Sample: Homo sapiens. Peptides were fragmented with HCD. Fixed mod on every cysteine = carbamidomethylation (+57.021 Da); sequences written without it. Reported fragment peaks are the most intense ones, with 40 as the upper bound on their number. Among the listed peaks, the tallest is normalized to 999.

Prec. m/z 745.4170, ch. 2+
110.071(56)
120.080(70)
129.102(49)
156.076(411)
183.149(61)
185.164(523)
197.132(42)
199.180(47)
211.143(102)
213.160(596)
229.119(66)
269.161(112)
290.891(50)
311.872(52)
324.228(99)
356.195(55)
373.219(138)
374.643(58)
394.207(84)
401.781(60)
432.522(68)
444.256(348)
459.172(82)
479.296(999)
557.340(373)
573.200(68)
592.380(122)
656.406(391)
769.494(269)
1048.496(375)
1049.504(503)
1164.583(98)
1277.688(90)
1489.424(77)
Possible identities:
* VLLDDDNLLPLLH, 99%
Intensity explained: 50% | Protein match: Gamma-tubulin complex component 4 (TUBGCP4, Q9UGJ1) | Taxon: Homo sapiens
Assignments:
479.296  y4+
213.160  b2+
185.164  a2+
156.076  y1+
592.380  y5+
269.161  y2+
211.143  internal LP
324.228  internal LLP
1164.583  y10+
459.172  internal LDDD
229.119  internal LD
183.149  internal LP-CO
110.071  H immonium